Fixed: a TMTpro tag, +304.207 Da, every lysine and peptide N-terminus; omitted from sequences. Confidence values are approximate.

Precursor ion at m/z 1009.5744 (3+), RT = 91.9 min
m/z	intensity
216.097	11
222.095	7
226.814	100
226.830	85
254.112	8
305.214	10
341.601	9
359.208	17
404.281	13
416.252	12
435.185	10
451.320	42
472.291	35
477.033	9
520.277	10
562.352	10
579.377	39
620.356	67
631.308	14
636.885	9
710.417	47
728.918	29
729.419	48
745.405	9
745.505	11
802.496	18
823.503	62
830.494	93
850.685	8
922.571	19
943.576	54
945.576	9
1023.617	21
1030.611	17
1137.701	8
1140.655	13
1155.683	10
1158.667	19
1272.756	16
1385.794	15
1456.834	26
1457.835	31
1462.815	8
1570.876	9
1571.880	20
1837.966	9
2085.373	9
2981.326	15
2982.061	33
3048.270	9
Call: VSEPIISQINAPSSYLTVLMQK (confidence 0.99)
Modifications: only the fixed ones
Elemental formula: C124[13C]14H230N28[15N]4O40S
Error: -0.2 ppm
Protein match: Uncharacterized protein (Bd0214, Q6MR82)
Order not fixed by the main ion series: S2-E3, P4-I5, I9-N10, P12-L16
Annotation: internal SQ 216.097, whole tag 305.214, b1 404.281, internal PSSY 435.185, y1 451.320, y2-NH3 562.352, y2 579.377, b3 620.356, y3 710.417, a5 802.496, y4 823.503, b5 830.494, y5 922.571, b6 943.576, y6 1023.617, b7 1030.611, b8-H2O 1140.655, b8 1158.667, b10 1385.794, b11 1456.834, b11+i 1457.835, y11 1570.876

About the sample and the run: Organism(s): Bdellovibrio bacteriovorus HD100. Sample details: strain: HD100 and K-12 MG1655; material: cell pellet; genotype: wild type; medium: Ca/HEPES buffer. Protein cleavage by trypsin. The peptides were measured on Orbitrap Fusion Lumos.